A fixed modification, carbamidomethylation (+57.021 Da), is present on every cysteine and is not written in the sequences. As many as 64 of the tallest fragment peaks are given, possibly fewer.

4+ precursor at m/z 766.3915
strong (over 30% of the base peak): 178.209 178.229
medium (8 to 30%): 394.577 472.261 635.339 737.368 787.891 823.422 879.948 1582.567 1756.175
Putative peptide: ADIWSFGITAIELATGAAPYHK[GG]YPPMK
Chance of being right: 60%
Not ruled out: another sequence or form (confidence 40%)
Observed mass: 3061.537 Da
Fragment ions: 472.26 y4 | 737.37 y12++ | 787.89 y13++ | 823.42 y14++ | 879.95 y15++

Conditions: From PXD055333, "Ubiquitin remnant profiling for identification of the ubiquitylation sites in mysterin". This sample is of Homo sapiens origin. The sample: strain: HEK293T; material: cells; genotype: mysterin RING finger and RZ finger mutant (H4014N/H4509A) overexpression; extract: K-ε-GG ubiquitin remnant peptide enrichment. Digested with trypsin. Spectra were acquired by HCD fragmentation; the instrument was Orbitrap Fusion Lumos.